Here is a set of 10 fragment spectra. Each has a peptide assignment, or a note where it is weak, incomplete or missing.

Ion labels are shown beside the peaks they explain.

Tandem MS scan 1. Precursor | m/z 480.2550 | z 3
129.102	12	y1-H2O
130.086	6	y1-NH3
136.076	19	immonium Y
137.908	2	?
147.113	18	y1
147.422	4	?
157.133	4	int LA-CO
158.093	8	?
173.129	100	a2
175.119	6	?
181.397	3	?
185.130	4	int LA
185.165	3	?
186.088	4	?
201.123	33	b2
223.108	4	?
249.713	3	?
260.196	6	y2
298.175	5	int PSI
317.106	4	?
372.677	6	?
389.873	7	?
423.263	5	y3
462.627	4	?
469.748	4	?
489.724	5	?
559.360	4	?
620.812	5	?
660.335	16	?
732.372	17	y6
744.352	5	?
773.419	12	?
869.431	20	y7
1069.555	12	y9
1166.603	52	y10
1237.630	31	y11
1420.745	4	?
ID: SLAPSIHGHDYIK picked at isotope +1 - confident

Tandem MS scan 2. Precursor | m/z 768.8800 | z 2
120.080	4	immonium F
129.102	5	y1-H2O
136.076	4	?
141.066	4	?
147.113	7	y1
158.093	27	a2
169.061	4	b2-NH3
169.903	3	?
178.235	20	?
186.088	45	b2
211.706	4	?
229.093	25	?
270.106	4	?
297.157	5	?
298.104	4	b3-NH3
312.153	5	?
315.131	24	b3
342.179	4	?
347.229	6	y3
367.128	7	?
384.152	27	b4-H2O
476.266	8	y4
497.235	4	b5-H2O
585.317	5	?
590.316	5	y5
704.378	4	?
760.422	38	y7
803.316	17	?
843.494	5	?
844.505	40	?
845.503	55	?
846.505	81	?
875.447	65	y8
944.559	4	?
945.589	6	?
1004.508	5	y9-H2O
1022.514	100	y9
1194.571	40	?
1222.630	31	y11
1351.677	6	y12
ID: NAESIFN[Deamidated]GLNESLK - confident

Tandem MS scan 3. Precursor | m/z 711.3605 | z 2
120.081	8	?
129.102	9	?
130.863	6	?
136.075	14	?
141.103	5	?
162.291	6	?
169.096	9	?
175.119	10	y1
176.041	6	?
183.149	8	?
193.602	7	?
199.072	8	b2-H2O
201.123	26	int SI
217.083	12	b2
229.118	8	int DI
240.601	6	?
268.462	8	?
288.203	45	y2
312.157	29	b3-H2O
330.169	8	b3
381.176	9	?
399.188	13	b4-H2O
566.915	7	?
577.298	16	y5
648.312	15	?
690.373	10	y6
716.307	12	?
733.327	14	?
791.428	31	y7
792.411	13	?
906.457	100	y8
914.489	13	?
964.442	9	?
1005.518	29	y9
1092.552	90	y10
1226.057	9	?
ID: ESISVDTISSDIR - confident

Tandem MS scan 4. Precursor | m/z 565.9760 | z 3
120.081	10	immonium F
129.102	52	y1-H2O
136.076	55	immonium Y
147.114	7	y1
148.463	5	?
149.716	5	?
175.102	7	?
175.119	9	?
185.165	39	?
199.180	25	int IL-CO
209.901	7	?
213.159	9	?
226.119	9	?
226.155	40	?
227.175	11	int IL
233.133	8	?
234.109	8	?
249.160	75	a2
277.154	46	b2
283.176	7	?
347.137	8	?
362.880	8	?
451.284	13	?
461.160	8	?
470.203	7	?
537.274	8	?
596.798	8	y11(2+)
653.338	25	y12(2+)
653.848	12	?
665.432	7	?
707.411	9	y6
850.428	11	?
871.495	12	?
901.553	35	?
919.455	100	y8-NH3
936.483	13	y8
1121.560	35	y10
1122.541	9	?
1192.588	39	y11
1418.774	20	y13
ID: LYILAGQNDSPTFKK picked at isotope +1 - confident

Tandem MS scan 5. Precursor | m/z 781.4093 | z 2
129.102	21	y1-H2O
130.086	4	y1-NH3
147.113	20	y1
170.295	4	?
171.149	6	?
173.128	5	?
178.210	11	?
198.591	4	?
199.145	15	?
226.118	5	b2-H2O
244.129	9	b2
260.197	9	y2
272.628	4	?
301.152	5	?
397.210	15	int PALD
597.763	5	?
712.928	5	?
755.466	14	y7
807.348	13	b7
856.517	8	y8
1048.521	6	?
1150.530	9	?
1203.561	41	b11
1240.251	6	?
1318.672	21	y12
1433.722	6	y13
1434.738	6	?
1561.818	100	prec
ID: KDFGEETPALDVLK - confident

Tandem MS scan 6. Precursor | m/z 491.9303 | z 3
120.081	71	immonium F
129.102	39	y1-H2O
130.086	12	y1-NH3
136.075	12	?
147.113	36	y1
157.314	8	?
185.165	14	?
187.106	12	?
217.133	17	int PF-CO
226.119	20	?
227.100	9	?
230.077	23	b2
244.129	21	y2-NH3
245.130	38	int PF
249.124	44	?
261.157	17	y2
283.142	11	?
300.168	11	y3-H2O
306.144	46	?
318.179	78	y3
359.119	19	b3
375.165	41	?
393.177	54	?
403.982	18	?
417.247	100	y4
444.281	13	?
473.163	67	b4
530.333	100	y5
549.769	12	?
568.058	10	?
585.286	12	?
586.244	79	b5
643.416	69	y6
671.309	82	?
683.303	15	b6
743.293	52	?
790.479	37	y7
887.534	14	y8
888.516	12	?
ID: NDENIPFLLVGNK picked at isotope +1 - confident

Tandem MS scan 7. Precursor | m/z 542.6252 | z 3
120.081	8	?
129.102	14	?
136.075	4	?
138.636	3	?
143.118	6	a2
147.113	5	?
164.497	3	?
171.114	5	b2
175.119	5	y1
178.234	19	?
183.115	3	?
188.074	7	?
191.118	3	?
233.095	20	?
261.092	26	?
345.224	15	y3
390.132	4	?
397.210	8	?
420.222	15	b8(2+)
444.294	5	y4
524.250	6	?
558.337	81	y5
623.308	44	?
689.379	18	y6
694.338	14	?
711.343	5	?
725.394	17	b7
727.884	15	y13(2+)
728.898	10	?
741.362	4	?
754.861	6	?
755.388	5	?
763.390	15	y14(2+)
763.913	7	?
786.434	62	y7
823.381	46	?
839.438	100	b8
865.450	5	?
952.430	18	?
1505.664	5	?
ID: VATRPAENPMNVVAR picked at isotope +1 - confident

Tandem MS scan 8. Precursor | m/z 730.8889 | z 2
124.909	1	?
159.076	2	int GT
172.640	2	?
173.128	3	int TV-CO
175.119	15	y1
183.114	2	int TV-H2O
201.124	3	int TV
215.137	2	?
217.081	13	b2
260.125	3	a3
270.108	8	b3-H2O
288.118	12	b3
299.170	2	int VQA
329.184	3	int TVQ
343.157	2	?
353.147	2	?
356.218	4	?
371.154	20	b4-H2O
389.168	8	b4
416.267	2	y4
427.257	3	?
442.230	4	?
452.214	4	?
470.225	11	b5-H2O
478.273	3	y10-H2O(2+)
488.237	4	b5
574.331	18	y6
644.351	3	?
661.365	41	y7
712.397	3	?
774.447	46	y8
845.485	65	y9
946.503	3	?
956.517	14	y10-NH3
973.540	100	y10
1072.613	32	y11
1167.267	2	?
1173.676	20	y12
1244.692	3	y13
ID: TN[Deamidated]ATVQALSGTGALR - confident

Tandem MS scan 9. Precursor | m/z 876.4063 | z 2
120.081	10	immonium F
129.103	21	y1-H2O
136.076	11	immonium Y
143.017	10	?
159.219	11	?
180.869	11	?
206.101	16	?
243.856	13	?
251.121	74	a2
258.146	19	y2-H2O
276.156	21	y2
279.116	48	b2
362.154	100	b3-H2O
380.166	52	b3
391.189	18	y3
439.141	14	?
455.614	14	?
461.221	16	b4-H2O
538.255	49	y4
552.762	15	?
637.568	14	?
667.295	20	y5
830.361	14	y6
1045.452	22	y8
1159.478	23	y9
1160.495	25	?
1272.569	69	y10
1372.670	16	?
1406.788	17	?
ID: MFTVLNSQYEFDEK picked at isotope +1 - confident

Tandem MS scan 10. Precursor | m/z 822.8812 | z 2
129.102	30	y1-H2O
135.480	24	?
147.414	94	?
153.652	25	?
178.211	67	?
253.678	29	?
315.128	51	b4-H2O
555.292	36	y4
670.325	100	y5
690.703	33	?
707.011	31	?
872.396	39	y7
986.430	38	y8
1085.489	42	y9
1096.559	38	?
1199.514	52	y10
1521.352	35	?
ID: SSGTINVNSDN[Deamidated]NFFK - leaning; SSGTINVNSDNN[Deamidated]FFK - doubtful
Too few site-determining ions to place the modification firmly.

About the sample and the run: Species in the dataset: Spodoptera frugiperda and Trichoplusia ni. The protein sample was treated with trypsin for digestion. These are deconvoluted peaks, so an ion of higher charge, the precursor included, can appear at its 1+ m/z.